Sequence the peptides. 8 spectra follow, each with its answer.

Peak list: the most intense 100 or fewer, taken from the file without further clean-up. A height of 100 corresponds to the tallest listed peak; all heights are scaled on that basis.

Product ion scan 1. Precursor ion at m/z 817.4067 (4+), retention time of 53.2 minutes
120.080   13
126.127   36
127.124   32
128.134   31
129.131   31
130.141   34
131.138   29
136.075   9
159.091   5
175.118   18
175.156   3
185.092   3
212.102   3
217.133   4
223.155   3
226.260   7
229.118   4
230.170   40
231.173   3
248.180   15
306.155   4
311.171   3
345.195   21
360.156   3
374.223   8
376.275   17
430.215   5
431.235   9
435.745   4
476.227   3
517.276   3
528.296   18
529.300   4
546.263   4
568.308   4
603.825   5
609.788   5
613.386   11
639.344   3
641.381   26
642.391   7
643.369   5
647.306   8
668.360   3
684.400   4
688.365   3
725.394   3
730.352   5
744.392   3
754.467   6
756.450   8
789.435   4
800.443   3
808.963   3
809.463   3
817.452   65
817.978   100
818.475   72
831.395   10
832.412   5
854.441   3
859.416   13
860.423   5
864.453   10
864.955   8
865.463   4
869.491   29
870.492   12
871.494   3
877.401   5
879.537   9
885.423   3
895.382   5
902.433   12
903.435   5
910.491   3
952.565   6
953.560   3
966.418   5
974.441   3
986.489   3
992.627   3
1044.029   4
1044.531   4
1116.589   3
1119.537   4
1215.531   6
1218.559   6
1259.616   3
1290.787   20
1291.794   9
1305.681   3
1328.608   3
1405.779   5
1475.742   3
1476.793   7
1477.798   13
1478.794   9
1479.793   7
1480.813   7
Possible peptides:
* [TMT6plex]-GSPGLLDPC[Carbamidomethyl]EK[TMT6plex]DPFDTLATM[Oxidation]TDQQR | firm
Molecular formula: C133[13C]8H226N34[15N]2O48S2
Theoretical neutral mass: 3265.6001 Da
Precursor mass error: -0.7 ppm
Source protein: Zinc finger RNA-binding protein (ZFR, Q96KR1)
Residues: 983-1007
Protein's organism: Homo sapiens
Annotation:
* 120.080 = imm. F
* 126.127 = tag reporter
* 127.124 = tag reporter
* 128.134 = tag reporter
* 129.131 = tag reporter
* 130.141 = tag reporter
* 131.138 = tag reporter
* 175.118 = y1
* 230.170 = tag ion
* 231.173 = tag ion 13C
* 360.156 = int DPF
* 374.223 = b2
* 431.235 = y3
* 528.296 = b4
* 529.300 = b4 13C
* 546.263 = y4
* 613.386 = a5
* 641.381 = b5
* 647.306 = y5
* 744.392 = int PC[Carbamidomethyl]EK[TMT6plex]
* 754.467 = b6
* 831.395 = y7-CH4SO
* 859.416 = int PC[Carbamidomethyl]EK[TMT6plex]D
* 860.423 = int PC[Carbamidomethyl]EK[TMT6plex]D 13C
* 864.453 = b12++
* 864.955 = b12++ 13C
* 865.463 = b12++ 13C2
* 869.491 = b7
* 870.492 = b7 13C
* 871.494 = b7 13C2
* 902.433 = y8-CH4SO
* 903.435 = y8-CH4SO 13C
* 1044.029 = b15++
* 1044.531 = b15++ 13C

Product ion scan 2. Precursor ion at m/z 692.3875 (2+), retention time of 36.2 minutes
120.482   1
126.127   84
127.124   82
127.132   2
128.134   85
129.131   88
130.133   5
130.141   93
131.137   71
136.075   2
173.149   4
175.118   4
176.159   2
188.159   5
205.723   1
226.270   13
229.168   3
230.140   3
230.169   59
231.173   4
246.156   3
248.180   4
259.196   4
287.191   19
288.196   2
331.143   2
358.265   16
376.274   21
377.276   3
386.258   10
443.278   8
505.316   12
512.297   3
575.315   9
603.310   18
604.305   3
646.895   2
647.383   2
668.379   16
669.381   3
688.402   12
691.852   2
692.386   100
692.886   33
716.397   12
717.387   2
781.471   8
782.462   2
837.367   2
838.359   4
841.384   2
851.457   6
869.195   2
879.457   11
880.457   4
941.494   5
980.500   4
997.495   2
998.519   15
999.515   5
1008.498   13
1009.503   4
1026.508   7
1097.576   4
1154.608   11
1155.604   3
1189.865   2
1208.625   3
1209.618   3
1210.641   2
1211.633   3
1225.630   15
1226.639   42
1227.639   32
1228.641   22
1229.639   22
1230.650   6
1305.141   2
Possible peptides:
* [TMT6plex]-GVGC[Carbamidomethyl]LYEK[TMT6plex] | firm
Molecular formula: C56[13C]8H104N12[15N]2O17S
Theoretical neutral mass: 1382.7634 Da
Precursor mass error: -2.1 ppm
Source protein: Nucleolar protein 8 (NOL8, Q76FK4)
Residues: 575-582
Protein's organism: Homo sapiens
Annotation:
* 126.127 = tag reporter
* 127.124 = tag reporter
* 127.132 = tag reporter
* 128.134 = tag reporter
* 129.131 = tag reporter
* 130.133 = tag reporter
* 130.141 = tag reporter
* 131.137 = tag reporter
* 136.075 = imm. Y
* 230.169 = tag ion
* 231.173 = tag ion 13C
* 259.196 = a1
* 287.191 = b1
* 288.196 = b1 13C
* 331.143 = int GC[Carbamidomethyl]L
* 358.265 = a2
* 376.274 = y1
* 377.276 = y1 13C
* 386.258 = b2
* 443.278 = b3
* 505.316 = y2
* 575.315 = a4
* 603.310 = b4
* 668.379 = y3
* 669.381 = y3 13C
* 688.402 = a5
* 692.386 = parent++
* 692.886 = parent++ 13C
* 716.397 = b5
* 851.457 = a6
* 879.457 = b6
* 880.457 = b6 13C
* 941.494 = y5
* 980.500 = y6-H2O
* 998.519 = y6
* 999.515 = y6 13C
* 1008.498 = b7
* 1009.503 = b7 13C
* 1097.576 = y7

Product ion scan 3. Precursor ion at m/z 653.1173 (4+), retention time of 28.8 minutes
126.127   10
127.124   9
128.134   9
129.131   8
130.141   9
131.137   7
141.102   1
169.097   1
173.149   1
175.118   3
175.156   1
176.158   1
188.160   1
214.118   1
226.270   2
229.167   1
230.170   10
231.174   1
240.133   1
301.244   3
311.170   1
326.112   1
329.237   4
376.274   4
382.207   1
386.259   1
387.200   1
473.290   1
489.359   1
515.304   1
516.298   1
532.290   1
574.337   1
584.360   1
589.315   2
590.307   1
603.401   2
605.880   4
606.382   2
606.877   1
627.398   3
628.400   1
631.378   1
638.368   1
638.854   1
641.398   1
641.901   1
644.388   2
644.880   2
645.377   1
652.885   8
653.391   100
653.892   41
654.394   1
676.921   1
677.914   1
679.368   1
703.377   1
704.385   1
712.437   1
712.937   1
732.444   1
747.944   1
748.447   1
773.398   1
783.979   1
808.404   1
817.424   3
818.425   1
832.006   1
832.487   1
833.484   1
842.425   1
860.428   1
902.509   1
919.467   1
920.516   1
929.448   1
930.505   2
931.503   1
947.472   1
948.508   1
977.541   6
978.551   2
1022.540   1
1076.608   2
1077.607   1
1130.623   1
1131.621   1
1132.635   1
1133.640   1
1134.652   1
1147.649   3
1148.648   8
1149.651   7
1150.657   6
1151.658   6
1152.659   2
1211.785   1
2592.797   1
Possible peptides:
* [TMT6plex]-QSSGPSSSPAAAAAPEK[TMT6plex]PGPK[TMT6plex] | firm
Molecular formula: C105[13C]12H192N27[15N]3O36
Theoretical neutral mass: 2608.4429 Da
Precursor mass error: -1.1 ppm
Source protein: CAP-Gly domain-containing linker protein 2 (CLIP2, Q9UDT6)
Residues: 47-67
Protein's organism: Homo sapiens
Annotation:
* 126.127 = tag reporter
* 127.124 = tag reporter
* 128.134 = tag reporter
* 129.131 = tag reporter
* 130.141 = tag reporter
* 131.137 = tag reporter
* 214.118 = int AAA
* 230.170 = tag ion
* 231.174 = tag ion 13C
* 240.133 = int PAA
* 311.170 = int PAAA
* 376.274 = y1
* 382.207 = int PAAAA
* 532.290 = b3
* 584.360 = int PEK[TMT6plex]
* 589.315 = b4
* 605.880 = y7++
* 606.382 = y7++ 13C
* 627.398 = y4
* 628.400 = y4 13C
* 641.398 = y8++
* 641.901 = y8++ 13C
* 676.921 = y9++
* 712.437 = y10++
* 712.937 = y10++ 13C
* 747.944 = y11++
* 748.447 = y11++ 13C
* 773.398 = b6
* 832.006 = y13++
* 842.425 = b7-H2O
* 860.428 = b7
* 919.467 = a8
* 929.448 = b8-H2O
* 947.472 = b8

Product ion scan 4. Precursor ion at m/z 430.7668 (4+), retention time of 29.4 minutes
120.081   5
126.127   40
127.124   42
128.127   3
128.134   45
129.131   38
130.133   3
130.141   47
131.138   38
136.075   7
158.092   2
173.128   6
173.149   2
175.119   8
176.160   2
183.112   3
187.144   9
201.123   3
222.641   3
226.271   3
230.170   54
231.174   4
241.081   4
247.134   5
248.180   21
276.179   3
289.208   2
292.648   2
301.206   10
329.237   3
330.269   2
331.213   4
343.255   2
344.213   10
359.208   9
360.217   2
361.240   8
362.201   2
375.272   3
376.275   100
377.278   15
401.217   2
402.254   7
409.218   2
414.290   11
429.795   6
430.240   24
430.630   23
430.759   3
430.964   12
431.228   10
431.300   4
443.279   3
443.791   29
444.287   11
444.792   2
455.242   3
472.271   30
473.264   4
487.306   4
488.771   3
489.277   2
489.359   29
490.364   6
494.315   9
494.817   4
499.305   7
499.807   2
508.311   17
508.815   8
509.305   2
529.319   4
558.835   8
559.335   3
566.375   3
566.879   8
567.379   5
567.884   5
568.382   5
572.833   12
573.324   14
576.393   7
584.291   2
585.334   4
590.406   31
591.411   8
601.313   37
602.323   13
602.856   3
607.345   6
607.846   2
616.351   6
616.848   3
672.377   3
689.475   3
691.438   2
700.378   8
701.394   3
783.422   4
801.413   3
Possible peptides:
* [TMT6plex]-EAVK[TMT6plex]EESIK[TMT6plex] | firm
Molecular formula: C68[13C]12H137N14[15N]3O23
Theoretical neutral mass: 1719.0387 Da
Precursor mass error: -0.3 ppm
Source protein: Dynamin-like GTPase OPA1, mitochondrial (OPA1, O60313)
Residues: 702-710
Protein's organism: Homo sapiens
Annotation:
* 126.127 = tag reporter
* 127.124 = tag reporter
* 128.127 = tag reporter
* 128.134 = tag reporter
* 129.131 = tag reporter
* 130.133 = tag reporter
* 130.141 = tag reporter
* 131.138 = tag reporter
* 230.170 = tag ion
* 231.174 = tag ion 13C
* 331.213 = a1
* 344.213 = y4-H2O++
* 359.208 = b1
* 376.275 = y1
* 377.278 = y1 13C
* 402.254 = a2
* 443.791 = b4++
* 489.359 = y2
* 490.364 = y2 13C
* 499.305 = b5-H2O++
* 499.807 = b5-H2O++ 13C
* 508.311 = b5++
* 508.815 = b5++ 13C
* 529.319 = b3
* 572.833 = b6++
* 576.393 = y3
* 607.345 = b7-H2O++
* 607.846 = b7-H2O++ 13C
* 616.351 = b7++
* 616.848 = b7++ 13C

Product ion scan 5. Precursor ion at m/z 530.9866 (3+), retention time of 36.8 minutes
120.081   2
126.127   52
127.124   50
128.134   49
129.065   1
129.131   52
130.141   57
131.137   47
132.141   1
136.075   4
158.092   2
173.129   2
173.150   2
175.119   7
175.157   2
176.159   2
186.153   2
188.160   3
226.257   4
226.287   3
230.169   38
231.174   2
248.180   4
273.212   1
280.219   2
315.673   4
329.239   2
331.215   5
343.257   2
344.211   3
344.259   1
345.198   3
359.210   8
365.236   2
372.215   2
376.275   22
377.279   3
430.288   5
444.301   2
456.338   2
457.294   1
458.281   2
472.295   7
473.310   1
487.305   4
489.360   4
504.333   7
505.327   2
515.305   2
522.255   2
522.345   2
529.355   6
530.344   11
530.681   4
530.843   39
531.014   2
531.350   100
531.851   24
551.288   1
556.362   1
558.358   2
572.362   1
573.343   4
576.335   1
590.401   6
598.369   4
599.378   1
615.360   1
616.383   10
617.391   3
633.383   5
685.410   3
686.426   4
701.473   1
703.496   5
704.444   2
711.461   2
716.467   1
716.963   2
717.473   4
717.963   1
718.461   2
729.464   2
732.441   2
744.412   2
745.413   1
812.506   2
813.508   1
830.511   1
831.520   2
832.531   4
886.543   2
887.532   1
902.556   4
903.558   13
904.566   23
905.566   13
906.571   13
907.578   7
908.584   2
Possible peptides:
* [TMT6plex]-TVVSLTQEQK[TMT6plex] | firm
Molecular formula: C64[13C]8H125N15[15N]2O22
Theoretical neutral mass: 1589.9394 Da
Precursor mass error: -0.9 ppm
Source protein: ATP-dependent translocase ABCB1 (ABCB1, P08183)
Residues: 906-915
Protein's organism: Homo sapiens
Annotation:
* 126.127 = tag reporter
* 127.124 = tag reporter
* 128.134 = tag reporter
* 129.131 = tag reporter
* 130.141 = tag reporter
* 131.137 = tag reporter
* 132.141 = tag reporter 13C
* 230.169 = tag ion
* 231.174 = tag ion 13C
* 331.215 = b1
* 372.215 = y4-H2O++
* 376.275 = y1
* 377.279 = y1 13C
* 430.288 = b2
* 487.305 = y2-NH3
* 504.333 = y2
* 529.355 = b3
* 598.369 = b4-H2O
* 615.360 = y3-H2O
* 616.383 = b4
* 617.391 = b4 13C
* 633.383 = y3
* 701.473 = a5
* 711.461 = b5-H2O
* 729.464 = b5
* 744.412 = y4-NH3
* 745.413 = y4-NH3 13C
* 812.506 = b6-H2O
* 813.508 = b6-H2O 13C
* 830.511 = b6

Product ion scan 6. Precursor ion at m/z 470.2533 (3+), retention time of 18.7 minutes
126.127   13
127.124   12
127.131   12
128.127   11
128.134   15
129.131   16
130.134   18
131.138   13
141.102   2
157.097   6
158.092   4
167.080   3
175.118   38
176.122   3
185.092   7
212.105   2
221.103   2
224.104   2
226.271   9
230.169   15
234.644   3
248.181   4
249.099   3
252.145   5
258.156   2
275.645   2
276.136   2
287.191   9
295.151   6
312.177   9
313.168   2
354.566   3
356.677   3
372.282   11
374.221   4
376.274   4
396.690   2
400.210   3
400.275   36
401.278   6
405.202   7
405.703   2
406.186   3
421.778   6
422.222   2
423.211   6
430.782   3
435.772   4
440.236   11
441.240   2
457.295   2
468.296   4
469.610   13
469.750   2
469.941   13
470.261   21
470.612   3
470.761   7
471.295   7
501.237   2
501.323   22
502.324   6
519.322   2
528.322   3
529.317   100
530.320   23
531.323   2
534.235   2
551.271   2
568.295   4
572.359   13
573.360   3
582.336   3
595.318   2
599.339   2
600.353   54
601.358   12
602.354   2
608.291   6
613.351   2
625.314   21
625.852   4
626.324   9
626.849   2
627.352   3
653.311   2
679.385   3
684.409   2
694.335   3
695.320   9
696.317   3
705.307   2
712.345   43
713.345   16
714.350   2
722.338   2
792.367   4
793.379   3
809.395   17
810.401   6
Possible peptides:
* [TMT6plex]-GLEAPSGQQHR | firm
Molecular formula: C56[13C]4H98N19[15N]O19
Theoretical neutral mass: 1407.7422 Da
Precursor mass error: -2.9 ppm
Source protein: Unconventional myosin-IXb (MYO9B, Q13459)
Residues: 1455-1465
Protein's organism: Homo sapiens
Annotation:
* 126.127 = tag reporter
* 127.124 = tag reporter
* 127.131 = tag reporter
* 128.127 = tag reporter
* 128.134 = tag reporter
* 129.131 = tag reporter
* 130.134 = tag reporter
* 131.138 = tag reporter
* 157.097 = int PS-CO
* 158.092 = y1-NH3
* 167.080 = int PS-H2O
* 175.118 = y1
* 176.122 = y1 13C
* 185.092 = int PS
* 212.105 = y3-NH3++
* 230.169 = tag ion
* 276.136 = y4-NH3++
* 287.191 = b1
* 295.151 = y2-NH3
* 312.177 = y2
* 356.677 = y6++
* 372.282 = a2
* 396.690 = y7-NH3++
* 400.275 = b2
* 401.278 = b2 13C
* 405.202 = y7++
* 405.703 = y7++ 13C
* 422.222 = y3-H2O
* 423.211 = y3-NH3
* 440.236 = y3
* 441.240 = y3 13C
* 501.323 = a3
* 502.324 = a3 13C
* 529.317 = b3
* 530.320 = b3 13C
* 531.323 = b3 13C2
* 551.271 = y4-NH3
* 568.295 = y4
* 572.359 = a4
* 573.360 = a4 13C
* 600.353 = b4
* 601.358 = b4 13C
* 608.291 = y5-NH3
* 625.314 = y5
* 694.335 = y6-H2O
* 695.320 = y6-NH3
* 696.317 = y6-NH3 13C
* 712.345 = y6
* 713.345 = y6 13C
* 714.350 = y6 13C2
* 792.367 = y7-NH3
* 809.395 = y7
* 810.401 = y7 13C

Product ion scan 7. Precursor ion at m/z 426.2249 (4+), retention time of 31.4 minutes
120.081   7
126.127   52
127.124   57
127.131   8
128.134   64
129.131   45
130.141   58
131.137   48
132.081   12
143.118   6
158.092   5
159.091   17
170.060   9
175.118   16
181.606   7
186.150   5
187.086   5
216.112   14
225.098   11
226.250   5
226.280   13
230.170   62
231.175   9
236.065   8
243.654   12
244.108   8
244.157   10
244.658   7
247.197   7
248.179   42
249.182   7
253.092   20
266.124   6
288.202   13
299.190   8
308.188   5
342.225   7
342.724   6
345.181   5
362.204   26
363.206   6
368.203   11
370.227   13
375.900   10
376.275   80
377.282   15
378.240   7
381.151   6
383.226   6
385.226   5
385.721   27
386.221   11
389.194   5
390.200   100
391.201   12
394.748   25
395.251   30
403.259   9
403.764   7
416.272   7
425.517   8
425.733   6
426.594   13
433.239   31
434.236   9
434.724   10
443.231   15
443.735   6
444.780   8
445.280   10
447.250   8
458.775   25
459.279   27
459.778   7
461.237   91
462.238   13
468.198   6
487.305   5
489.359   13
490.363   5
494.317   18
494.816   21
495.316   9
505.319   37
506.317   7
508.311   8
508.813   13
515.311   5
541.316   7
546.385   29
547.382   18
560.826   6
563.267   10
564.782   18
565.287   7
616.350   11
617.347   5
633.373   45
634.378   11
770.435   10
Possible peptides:
* [TMT6plex]-C[Carbamidomethyl]ALGWDHQEK[TMT6plex] | firm
Molecular formula: C69[13C]8H118N18[15N]2O21S
Theoretical neutral mass: 1700.8710 Da
Precursor mass error: -0.3 ppm
Source protein: Src substrate cortactin (CTTN, Q14247)
Residues: 246-255
Protein's organism: Homo sapiens
Annotation:
* 126.127 = tag reporter
* 127.124 = tag reporter
* 127.131 = tag reporter
* 128.134 = tag reporter
* 129.131 = tag reporter
* 130.141 = tag reporter
* 131.137 = tag reporter
* 159.091 = imm. W
* 216.112 = int GW-CO
* 225.098 = int DH-CO
* 230.170 = tag ion
* 231.175 = tag ion 13C
* 244.108 = int GW
* 253.092 = int DH
* 266.124 = int HQ
* 308.188 = y3-H2O++
* 362.204 = a1
* 363.206 = a1 13C
* 376.275 = y1
* 377.282 = y1 13C
* 381.151 = int DHQ
* 385.721 = y4++
* 386.221 = y4++ 13C
* 390.200 = b1
* 391.201 = b1 13C
* 433.239 = a2
* 434.724 = y5-NH3++
* 443.231 = y5++
* 443.735 = y5++ 13C
* 461.237 = b2
* 462.238 = b2 13C
* 487.305 = y2-H2O
* 505.319 = y2
* 564.782 = y7++
* 565.287 = y7++ 13C
* 616.350 = y3-NH3
* 617.347 = y3-NH3 13C
* 633.373 = y3
* 634.378 = y3 13C
* 770.435 = y4

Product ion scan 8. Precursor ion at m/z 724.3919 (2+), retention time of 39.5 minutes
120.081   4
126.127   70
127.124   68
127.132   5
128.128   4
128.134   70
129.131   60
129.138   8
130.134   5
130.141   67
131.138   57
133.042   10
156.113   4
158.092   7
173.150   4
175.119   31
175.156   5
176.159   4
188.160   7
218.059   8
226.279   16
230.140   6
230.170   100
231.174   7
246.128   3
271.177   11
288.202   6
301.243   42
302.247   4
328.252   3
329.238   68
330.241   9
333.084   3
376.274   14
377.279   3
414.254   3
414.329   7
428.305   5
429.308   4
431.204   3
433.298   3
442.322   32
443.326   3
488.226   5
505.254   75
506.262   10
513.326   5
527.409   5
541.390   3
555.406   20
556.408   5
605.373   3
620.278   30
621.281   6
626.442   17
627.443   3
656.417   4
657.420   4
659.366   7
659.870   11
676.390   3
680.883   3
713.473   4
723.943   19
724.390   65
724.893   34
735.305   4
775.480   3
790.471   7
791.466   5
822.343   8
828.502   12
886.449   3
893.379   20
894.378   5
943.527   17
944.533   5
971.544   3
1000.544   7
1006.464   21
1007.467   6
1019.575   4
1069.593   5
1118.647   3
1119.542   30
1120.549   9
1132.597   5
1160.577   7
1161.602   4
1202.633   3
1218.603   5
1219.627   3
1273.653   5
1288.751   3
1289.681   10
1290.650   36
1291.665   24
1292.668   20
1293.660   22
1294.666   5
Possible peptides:
* [TMT6plex]-VILASDDGC[Carbamidomethyl]IR | firm
Molecular formula: C58[13C]4H107N16[15N]O20S
Theoretical neutral mass: 1446.7704 Da
Precursor mass error: -0.8 ppm
Source protein: WD repeat-containing protein 11 (WDR11, Q9BZH6)
Residues: 809-819
Protein's organism: Homo sapiens
Annotation:
* 126.127 = tag reporter
* 127.124 = tag reporter
* 127.132 = tag reporter
* 128.128 = tag reporter
* 128.134 = tag reporter
* 129.131 = tag reporter
* 129.138 = tag reporter
* 130.134 = tag reporter
* 130.141 = tag reporter
* 131.138 = tag reporter
* 133.042 = imm. C(cam)
* 158.092 = y1-NH3
* 175.119 = y1
* 218.059 = int GC[Carbamidomethyl]
* 230.170 = tag ion
* 231.174 = tag ion 13C
* 271.177 = y2-NH3
* 288.202 = y2
* 301.243 = a1
* 302.247 = a1 13C
* 329.238 = b1
* 330.241 = b1 13C
* 333.084 = int DGC[Carbamidomethyl]
* 414.329 = a2
* 431.204 = y3-NH3
* 442.322 = b2
* 443.326 = b2 13C
* 488.226 = y4-NH3
* 505.254 = y4
* 506.262 = y4 13C
* 527.409 = a3
* 555.406 = b3
* 556.408 = b3 13C
* 620.278 = y5
* 621.281 = y5 13C
* 626.442 = b4
* 627.443 = b4 13C
* 713.473 = b5
* 724.390 = parent++
* 724.893 = parent++ 13C
* 735.305 = y6
* 822.343 = y7
* 828.502 = b6
* 893.379 = y8
* 894.378 = y8 13C
* 943.527 = b7
* 944.533 = b7 13C
* 1000.544 = b8
* 1006.464 = y9
* 1007.467 = y9 13C
* 1119.542 = y10
* 1120.549 = y10 13C
* 1160.577 = b9
* 1273.653 = b10

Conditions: Source organism: Homo sapiens. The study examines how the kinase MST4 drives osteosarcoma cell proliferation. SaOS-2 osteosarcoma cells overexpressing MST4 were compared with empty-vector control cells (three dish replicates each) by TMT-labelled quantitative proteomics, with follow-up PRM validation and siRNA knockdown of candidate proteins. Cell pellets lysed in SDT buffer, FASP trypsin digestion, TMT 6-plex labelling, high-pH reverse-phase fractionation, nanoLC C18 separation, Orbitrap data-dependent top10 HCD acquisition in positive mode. Sample details: strain: SaOS-2; material: osteosarcoma cells; tmt mix: MST4 overexpression and empty vector control, three replicates each. Cleaved with trypsin. Measured on Orbitrap Fusion (HCD).